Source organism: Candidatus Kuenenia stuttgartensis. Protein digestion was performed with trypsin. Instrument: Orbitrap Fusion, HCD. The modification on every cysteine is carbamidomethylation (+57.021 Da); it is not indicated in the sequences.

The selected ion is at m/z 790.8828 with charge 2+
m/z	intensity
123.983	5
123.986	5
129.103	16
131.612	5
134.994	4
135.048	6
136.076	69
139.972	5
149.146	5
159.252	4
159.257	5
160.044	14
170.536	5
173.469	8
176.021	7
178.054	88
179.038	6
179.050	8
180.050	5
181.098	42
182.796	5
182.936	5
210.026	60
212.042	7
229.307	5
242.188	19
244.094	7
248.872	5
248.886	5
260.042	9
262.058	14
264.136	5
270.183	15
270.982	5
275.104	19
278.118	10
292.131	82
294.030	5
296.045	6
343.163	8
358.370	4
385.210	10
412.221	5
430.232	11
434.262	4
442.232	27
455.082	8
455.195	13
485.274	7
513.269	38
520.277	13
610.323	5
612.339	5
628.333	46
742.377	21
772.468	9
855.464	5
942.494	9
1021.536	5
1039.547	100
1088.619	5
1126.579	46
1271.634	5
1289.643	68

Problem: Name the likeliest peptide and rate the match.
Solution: YQYSPSINPTGPEK
Certainty: 99%

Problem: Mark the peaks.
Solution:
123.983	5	none
123.986	5	none
129.103	16	y1-H2O
131.612	5	none
134.994	4	none
135.048	6	none
136.076	69	Imm-Y
139.972	5	none
149.146	5	none
159.252	4	none
159.257	5	none
160.044	14	none
170.536	5	none
173.469	8	none
176.021	7	none
178.054	88	none
179.038	6	none
179.050	8	none
180.050	5	none
181.098	42	none
182.796	5	none
182.936	5	none
210.026	60	none
212.042	7	none
229.307	5	none
242.188	19	none
244.094	7	none
248.872	5	none
248.886	5	none
260.042	9	none
262.058	14	none
264.136	5	a2
270.183	15	none
270.982	5	none
275.104	19	b2-NH3
278.118	10	none
292.131	82	b2
294.030	5	none
296.045	6	none
343.163	8	none
358.370	4	none
385.210	10	internal-SPSI
412.221	5	y4-H2O
430.232	11	y4
434.262	4	none
442.232	27	none
455.082	8	none
455.195	13	b3
485.274	7	none
513.269	38	y5-H2O
520.277	13	y10++
610.323	5	y6-H2O
612.339	5	none
628.333	46	y6
742.377	21	y7
772.468	9	none
855.464	5	y8
942.494	9	y9
1021.536	5	y10-H2O
1039.547	100	y10
1088.619	5	none
1126.579	46	y11
1271.634	5	y12-H2O
1289.643	68	y12

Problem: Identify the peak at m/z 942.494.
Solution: Ion y9 is the peak at m/z 942.494: the last 9 residues (SINPTGPEK), charge 1+.

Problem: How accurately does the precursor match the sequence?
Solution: The error is -0.5 ppm, given a calculated m/z of 790.8832.